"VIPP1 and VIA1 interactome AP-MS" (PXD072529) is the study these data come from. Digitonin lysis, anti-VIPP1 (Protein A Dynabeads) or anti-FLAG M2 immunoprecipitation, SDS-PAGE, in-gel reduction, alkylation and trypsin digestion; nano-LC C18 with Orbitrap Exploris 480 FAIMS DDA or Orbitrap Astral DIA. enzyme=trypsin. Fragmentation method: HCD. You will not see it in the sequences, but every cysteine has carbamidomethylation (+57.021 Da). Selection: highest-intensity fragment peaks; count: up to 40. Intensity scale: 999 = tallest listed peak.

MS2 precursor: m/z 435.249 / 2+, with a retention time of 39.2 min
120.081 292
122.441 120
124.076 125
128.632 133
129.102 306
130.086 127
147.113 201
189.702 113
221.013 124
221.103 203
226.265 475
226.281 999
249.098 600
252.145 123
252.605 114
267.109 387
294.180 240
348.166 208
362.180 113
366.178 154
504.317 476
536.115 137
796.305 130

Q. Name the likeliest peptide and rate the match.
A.
#1 EHVPLFK	confident, 98%

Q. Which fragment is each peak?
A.
- imm(F), 120.081
- y1-H2O, 129.102
- y1-NH3, 130.086
- y1, 147.113
- b2-H2O, 249.098
- b2, 267.109
- y2, 294.180
- b3-H2O, 348.166
- b3, 366.178
- y4, 504.317

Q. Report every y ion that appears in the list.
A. y1, y2 and y4.